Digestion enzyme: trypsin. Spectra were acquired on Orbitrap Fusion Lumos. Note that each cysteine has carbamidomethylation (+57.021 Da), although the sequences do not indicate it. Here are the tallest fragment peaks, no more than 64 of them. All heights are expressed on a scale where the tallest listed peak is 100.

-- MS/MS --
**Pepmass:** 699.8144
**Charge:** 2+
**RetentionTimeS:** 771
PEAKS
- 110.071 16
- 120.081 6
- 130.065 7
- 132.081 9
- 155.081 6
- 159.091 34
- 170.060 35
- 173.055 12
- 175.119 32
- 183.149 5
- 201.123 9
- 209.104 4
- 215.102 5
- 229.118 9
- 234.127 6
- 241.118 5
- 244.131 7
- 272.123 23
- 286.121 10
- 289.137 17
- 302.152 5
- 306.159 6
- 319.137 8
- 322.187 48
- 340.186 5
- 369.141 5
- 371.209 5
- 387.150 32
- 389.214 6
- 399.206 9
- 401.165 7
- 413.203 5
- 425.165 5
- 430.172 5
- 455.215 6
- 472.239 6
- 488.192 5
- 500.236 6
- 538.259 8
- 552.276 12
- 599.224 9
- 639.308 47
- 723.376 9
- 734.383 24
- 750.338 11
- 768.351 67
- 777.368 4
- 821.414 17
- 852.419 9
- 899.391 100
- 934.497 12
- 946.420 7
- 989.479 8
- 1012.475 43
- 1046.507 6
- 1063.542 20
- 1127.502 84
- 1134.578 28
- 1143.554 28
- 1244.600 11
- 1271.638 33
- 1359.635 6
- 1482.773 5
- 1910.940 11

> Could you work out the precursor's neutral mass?
With 1.00728 as the proton mass, (m/z − 1.00728) × 2 = 1397.614 Da.

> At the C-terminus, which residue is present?
The residue is arginine (R).

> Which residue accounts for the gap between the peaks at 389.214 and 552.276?
Measured gap 163.062 versus residue mass 163.063: a match to tyrosine (Y).

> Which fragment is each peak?
y7 = 899.391, y9 = 1127.502, y6 = 768.351, y5 = 639.308, y8 = 1012.475, y1 = 175.119, b4 = 387.150, b3 = 272.123, b2 = 173.055, y4 = 552.276, y6-H2O = 750.338, DL-CO internal = 201.123, DL internal = 229.118, a3 = 244.131, b5 = 500.236, a5 = 472.239, y3 = 389.214, b4-H2O = 369.141, VD internal = 215.102

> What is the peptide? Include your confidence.
DGVDLMESYVDR (99%)
Apparently also in the isolation window: IPGMLIIDTPGHESFSNLR [z=3] - b4 = 399.206, y6 = 723.376, y7 = 852.419, y8 = 989.479, y10 = 1143.554, y11 = 1244.600, y12 = 1359.635